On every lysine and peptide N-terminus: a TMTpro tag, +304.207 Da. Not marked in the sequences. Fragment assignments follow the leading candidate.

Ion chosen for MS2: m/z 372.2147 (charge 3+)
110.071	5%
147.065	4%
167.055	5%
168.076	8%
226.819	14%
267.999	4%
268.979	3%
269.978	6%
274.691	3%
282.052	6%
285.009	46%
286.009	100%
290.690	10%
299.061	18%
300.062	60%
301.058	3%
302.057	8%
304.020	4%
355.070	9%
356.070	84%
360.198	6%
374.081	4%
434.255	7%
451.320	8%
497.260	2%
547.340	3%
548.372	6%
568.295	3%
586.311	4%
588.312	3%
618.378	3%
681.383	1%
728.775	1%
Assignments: y3 (360.198), y4 (497.260), y5 (568.295), y6 (681.383), b1 (434.255), b2 (547.340), b3 (618.378), H immonium (110.071)
Peptide call: EIAHANR
Confidence: high, 90%
Mass error: +0.6 ppm; Matched intensity: 7%; Residues whose order the peaks leave open: A5-R7

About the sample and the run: Proteolytic enzyme: trypsin. Acquisition instrument: Orbitrap Fusion Lumos.